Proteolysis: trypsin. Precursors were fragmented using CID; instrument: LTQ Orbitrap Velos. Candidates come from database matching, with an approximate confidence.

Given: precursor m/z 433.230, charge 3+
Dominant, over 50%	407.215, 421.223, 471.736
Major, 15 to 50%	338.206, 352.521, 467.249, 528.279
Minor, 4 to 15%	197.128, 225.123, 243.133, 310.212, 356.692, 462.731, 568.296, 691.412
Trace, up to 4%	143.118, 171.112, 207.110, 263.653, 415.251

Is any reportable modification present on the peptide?
Modifications to report: none.

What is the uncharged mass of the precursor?
Result 1296.668 Da; calc: (m/z − 1.00728) × 3.

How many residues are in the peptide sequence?
It contains 10 residues.

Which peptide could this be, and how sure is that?
ELIETWIHEK (firm, 99%)

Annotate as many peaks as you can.
207.110: y3^2
225.123: b2-18
243.133: b2
263.653: y4^2
338.206: b3-18
352.521: y8^3
356.692: y5^2
407.215: y6^2
462.731: y7-18^2
467.249: b4-18
471.736: y7^2
528.279: y8^2
568.296: b5-18